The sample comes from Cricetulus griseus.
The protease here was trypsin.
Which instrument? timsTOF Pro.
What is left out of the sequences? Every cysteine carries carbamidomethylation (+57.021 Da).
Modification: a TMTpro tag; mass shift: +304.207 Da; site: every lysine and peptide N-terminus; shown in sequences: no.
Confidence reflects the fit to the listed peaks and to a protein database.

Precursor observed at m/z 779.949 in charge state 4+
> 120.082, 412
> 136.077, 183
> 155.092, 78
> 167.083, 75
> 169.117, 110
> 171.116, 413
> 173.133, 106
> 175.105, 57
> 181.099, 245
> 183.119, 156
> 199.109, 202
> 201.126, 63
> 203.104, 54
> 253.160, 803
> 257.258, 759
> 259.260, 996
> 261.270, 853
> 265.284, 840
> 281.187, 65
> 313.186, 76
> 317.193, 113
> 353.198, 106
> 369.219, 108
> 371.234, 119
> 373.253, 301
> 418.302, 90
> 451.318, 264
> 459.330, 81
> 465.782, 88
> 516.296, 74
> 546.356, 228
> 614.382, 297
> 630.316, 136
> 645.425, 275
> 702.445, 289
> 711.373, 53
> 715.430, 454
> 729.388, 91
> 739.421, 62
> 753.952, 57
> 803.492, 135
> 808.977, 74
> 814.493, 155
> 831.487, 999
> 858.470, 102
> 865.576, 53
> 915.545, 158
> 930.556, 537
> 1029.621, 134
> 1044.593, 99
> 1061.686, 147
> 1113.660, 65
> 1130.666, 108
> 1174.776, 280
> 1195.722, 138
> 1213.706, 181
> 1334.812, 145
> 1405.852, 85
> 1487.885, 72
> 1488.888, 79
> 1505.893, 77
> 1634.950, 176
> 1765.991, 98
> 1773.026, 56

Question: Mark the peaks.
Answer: 451.318 is y1 | 614.382 is y2 | 715.430 is y3 | 814.493 is y4 | 915.545 is y5 | 1044.593 is y6 | 418.302 is b1 | 546.356 is b2 | 645.425 is b3 | 702.445 is b4 | 831.487 is b5 | 930.556 is b6 | 1029.621 is b7 | 1130.666 is b8 | 1213.706 is b9-H2O | 803.492 is a5 | 120.082 is immonium F | 136.077 is immonium Y

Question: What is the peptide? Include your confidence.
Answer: LQVGEVVTTIPTIGFNVETVTYK
Match confidence: almost certain

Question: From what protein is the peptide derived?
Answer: ADP-ribosylation factor-like protein 1 (Arl1, A0A8C2LS51), residues 57 to 79.